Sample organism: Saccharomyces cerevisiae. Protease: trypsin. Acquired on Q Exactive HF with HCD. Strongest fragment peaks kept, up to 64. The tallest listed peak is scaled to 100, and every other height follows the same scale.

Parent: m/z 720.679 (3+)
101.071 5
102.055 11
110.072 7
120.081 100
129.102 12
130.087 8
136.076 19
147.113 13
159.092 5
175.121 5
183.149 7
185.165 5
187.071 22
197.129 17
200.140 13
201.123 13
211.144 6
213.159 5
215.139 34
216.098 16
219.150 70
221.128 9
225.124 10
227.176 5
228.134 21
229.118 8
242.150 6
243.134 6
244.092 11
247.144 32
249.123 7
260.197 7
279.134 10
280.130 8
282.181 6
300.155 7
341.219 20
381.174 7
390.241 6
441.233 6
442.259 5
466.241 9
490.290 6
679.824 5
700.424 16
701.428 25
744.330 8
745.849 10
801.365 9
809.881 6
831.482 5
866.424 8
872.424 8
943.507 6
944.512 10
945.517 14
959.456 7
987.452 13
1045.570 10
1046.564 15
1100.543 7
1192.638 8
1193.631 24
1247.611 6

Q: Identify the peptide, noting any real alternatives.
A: ELGELQDQFIDKYDQYR (99%)

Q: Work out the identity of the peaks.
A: immonium Q at 101.07, a1 at 102.06, immonium F at 120.08, immonium Y at 136.08, y1 at 175.12, a2 at 215.14, b2-H2O at 225.12, b2 at 243.13, b3 at 300.16, y3 at 466.24, y10-NH3^2 at 679.82, y5 at 744.33, y11^2 at 745.85, y12-NH3^2 at 801.37, y12^2 at 809.88, y13^2 at 866.42, y6 at 872.42, y15^2 at 959.46, y7 at 987.45, y8 at 1100.54, y9 at 1247.61

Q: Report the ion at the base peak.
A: m/z 120.081 is labelled immonium F, which refers to the immonium ion of phenylalanine.